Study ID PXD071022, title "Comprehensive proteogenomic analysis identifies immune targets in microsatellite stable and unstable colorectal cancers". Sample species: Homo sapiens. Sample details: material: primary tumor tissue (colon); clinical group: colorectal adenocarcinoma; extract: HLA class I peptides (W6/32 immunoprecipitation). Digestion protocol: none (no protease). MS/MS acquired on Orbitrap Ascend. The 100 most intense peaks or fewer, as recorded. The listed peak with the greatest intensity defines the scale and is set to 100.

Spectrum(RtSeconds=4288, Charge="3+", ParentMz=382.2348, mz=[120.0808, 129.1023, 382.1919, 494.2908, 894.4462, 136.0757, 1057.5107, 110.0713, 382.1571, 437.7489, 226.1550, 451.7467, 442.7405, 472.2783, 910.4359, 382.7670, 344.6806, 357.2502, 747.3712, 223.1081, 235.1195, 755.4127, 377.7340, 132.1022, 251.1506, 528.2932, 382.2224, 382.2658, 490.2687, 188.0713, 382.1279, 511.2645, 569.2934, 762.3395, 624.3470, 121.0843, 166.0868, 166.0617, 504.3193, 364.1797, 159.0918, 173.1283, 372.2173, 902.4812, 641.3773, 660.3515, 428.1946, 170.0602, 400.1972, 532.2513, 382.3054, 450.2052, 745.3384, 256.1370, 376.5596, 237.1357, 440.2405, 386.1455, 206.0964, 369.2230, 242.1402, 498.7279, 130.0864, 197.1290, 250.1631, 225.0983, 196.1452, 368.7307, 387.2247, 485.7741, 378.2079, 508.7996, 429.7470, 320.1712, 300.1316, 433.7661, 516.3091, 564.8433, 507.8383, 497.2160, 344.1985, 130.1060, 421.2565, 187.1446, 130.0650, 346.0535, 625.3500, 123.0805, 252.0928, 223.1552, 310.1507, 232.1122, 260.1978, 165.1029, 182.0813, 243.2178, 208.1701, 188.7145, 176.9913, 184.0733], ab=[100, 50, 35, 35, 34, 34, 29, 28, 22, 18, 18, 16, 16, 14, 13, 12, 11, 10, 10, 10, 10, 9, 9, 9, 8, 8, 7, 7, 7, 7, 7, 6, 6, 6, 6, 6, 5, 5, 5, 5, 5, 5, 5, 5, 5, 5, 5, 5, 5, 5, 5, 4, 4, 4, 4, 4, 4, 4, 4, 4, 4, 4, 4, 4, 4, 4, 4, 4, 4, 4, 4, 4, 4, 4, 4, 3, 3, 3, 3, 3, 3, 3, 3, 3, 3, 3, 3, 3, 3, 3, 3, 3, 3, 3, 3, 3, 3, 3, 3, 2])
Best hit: KYVHLFPKL (near certain, 99%)
Mods: none
Elemental formula: C58H89N13O11
Precursor mass error: +1.8 ppm
Matched intensity: 29%
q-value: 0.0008
From protein: U5 small nuclear ribonucleoprotein 200 kDa helicase (SNRNP200, O75643)
Residues: 1176-1184
Order not fixed by the main ion series: Y2-V3
Annotation: 110.0713 (imm. H), 120.0808 (imm. F), 121.0843 (imm. F M+1), 132.1022 (y1+), 136.0757 (imm. Y), 256.1370 (b4-NH3++), 260.1978 (y2+), 357.2502 (y3+), 369.2230 (y6-NH3++), 376.5596 (parent-NH3+++), 377.7340 (y6++), 400.1972 (int(YVH)), 504.3193 (y4+), 508.7996 (y8++), 511.2645 (b4-NH3+), 528.2932 (b4+), 624.3470 (b5-NH3+), 625.3500 (b5-NH3+ M+1), 641.3773 (b5+)